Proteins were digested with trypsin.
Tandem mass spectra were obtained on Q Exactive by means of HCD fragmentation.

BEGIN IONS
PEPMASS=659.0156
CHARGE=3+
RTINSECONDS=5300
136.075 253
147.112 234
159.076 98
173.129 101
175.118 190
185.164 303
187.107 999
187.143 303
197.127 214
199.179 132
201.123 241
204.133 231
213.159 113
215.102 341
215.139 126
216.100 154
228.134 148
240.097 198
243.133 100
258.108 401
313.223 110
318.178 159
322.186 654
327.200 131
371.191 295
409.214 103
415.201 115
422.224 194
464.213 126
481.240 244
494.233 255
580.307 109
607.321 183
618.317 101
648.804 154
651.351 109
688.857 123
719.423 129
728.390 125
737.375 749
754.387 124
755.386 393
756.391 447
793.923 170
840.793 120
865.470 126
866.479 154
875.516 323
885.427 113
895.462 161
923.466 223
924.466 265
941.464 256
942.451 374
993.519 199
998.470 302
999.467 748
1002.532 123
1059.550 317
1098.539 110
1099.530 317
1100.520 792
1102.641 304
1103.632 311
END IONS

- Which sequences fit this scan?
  {"SSTILPSMVGHTIAVYNGK": "almost certain"}

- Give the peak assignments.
  136.075 is imm. Y | 147.112 is y1 | 187.107 is y2-NH3 | 204.133 is y2 | 258.108 is b3-H2O | 318.178 is y3 | 371.191 is b4-H2O | 415.201 is PSMV internal | 464.213 is y4-NH3 | 481.240 is y4 | 580.307 is y5 | 651.351 is y6 | 688.857 is y13++ | 737.375 is y14++ | 793.923 is y15++ | 865.470 is y8 | 1002.532 is y9 | 1059.550 is y10

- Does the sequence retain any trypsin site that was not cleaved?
  None present.

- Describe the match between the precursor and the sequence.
  Calc. m/z 659.0154, error +0.3 ppm.

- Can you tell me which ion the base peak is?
  The annotation at m/z 187.107 is y2-NH3, which stands for the last 2 residues (GK), charge 1+ after loss of ammonia.

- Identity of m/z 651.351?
  The identity of the m/z 651.351 peak is y6: the last 6 residues (AVYNGK), charge 1+.